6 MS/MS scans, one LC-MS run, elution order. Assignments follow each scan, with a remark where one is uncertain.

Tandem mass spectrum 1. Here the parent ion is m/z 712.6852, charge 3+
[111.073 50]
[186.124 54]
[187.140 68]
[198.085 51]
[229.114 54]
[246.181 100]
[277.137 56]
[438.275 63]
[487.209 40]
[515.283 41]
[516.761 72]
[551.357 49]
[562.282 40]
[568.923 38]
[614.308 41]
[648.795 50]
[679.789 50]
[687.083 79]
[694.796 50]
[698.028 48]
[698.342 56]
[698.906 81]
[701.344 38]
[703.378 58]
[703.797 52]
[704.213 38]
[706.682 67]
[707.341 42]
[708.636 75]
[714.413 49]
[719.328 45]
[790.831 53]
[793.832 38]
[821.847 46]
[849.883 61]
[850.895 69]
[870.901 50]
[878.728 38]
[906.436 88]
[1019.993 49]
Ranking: no reliable match

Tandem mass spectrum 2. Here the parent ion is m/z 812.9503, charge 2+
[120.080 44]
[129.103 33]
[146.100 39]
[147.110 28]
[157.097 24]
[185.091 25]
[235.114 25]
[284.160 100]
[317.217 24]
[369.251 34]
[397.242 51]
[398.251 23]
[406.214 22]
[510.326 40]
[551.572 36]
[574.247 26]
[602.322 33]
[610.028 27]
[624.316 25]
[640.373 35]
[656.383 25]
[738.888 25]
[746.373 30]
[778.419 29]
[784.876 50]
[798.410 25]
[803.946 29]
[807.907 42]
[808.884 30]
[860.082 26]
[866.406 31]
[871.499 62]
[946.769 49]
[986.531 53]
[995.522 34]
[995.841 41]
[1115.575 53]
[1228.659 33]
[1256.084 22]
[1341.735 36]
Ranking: {"SPVLLEDPVLC(cam)ALAK": "strong"}
Explained intensity: 40%
Explained peaks: 129.10 is y1-H2O | 147.11 is y1 | 157.10 is a2 | 185.09 is b2 | 284.16 is b3 | 397.24 is b4 | 510.33 is b5 | 803.95 is precursor-H2O(2+) | 871.50 is y8 | 986.53 is y9 | 1115.58 is y10 | 1228.66 is y11 | 1341.74 is y12

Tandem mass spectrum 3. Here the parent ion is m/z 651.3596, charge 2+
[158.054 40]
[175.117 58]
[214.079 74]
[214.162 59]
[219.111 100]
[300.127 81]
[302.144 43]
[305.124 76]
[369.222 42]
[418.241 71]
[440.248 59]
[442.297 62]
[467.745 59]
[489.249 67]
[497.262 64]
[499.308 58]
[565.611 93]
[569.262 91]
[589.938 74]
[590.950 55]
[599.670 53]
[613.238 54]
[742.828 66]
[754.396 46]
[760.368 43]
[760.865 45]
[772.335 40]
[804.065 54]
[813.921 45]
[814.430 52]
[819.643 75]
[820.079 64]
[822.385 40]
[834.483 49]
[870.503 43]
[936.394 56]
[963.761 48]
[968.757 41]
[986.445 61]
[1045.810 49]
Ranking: no confident match

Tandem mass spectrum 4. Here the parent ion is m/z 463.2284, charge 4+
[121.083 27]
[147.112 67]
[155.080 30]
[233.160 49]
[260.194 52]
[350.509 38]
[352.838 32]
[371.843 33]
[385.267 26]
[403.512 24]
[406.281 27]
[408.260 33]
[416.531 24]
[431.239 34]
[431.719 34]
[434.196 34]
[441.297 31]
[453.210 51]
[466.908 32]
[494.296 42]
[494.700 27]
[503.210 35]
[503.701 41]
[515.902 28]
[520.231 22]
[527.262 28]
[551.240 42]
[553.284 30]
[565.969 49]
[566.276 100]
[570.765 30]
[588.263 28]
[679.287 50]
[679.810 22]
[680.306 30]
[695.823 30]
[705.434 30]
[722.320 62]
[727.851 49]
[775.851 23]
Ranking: {"GPGLFFILPC(cam)TDSFIK with a potassium ion in place of a proton (+37.956 Da) (unlocalised)": "weak"}
Explained peaks: 147.11 is y1 | 155.08 is b2 | 260.19 is y2 | 494.30 is y4 | 494.70 is y8-NH3(2+) | 503.21 is y8(2+) | 551.24 is y9-NH3(2+)

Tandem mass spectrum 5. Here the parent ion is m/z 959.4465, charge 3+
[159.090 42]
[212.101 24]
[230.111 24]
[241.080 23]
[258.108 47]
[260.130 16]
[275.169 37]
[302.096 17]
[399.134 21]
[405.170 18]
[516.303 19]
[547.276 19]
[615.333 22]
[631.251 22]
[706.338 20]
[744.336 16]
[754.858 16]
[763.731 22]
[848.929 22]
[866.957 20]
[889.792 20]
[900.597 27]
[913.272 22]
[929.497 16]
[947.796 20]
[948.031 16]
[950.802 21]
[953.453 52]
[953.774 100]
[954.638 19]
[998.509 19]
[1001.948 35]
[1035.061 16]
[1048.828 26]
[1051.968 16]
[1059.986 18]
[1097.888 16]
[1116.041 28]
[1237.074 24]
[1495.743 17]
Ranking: none found

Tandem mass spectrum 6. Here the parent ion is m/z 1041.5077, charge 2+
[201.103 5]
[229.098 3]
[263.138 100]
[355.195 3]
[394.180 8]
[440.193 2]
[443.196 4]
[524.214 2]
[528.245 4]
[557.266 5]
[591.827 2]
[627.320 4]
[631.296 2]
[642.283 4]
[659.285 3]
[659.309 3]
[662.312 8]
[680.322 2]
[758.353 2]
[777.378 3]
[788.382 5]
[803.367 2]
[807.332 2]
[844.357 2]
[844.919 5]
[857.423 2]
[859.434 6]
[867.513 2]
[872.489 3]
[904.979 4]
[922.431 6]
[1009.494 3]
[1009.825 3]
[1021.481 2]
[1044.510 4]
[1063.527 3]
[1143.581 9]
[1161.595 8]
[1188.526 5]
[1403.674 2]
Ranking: {"SFGTTVSPWVVPMDALMPF": "strong"}
Explained intensity: 59%
Explained peaks: 263.14 is y2 | 394.18 is y3 | 443.20 is internal-VPMD | 662.31 is b7-H2O | 680.32 is b7 | 777.38 is b8 | 1044.51 is b10-H2O | 1143.58 is b11-H2O | 1161.60 is b11

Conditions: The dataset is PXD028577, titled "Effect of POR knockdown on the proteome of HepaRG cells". Species: Homo sapiens. Proteomic effects of CRISPR/Cas9-mediated POR knockdown in the human hepatic cell line HepaRG were studied. Two independent POR knockdown lines were compared with a vector control line using label-free LC-MS/MS, with three biological replicates each. Sample conditions: strain: HepaRG; material: differentiated HepaRG cells; genotype: vector control. Protein digestion was performed with trypsin. The experiment used 6550 iFunnel Q-TOF LC/MS as its mass spectrometer.